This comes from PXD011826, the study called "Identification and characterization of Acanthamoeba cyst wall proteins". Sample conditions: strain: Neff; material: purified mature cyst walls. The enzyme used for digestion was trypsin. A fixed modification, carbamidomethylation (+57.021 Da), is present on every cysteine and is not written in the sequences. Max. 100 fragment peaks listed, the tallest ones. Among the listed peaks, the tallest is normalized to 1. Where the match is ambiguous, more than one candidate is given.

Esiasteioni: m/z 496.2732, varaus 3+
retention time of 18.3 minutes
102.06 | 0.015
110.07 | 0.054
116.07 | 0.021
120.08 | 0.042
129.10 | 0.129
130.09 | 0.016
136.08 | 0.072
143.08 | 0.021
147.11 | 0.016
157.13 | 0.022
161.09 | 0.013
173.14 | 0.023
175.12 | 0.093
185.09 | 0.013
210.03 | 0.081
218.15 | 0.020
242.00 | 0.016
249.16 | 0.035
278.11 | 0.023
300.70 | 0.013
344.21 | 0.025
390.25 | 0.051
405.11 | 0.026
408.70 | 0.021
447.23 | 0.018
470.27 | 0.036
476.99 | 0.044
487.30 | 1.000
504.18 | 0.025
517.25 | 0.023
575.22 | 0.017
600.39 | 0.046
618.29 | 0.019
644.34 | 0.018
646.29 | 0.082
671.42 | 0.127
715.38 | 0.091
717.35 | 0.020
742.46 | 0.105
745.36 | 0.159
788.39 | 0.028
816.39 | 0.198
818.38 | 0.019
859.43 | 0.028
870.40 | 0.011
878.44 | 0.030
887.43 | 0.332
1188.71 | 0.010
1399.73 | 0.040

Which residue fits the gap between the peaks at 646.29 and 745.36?
It works out to 99.07, which fits valine (V) (residue mass 99.07).

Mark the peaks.
175.12	y1
390.25	y3
487.30	y4
600.39	y5
300.70	y5++
671.42	y6
742.46	y7
517.25	b4
646.29	b5
745.36	b6
816.39	b7
408.70	b7++
887.43	b8
470.27	y4-NH3
870.40	b8-NH3
618.29	a5
859.43	a8
143.08	internal AA
185.09	internal PS
405.11	internal CDE
504.18	internal CDEV
102.06	immonium E

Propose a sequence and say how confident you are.
KICDEVAAIPSKR
Assignment confidence: confident
Alternatives: none close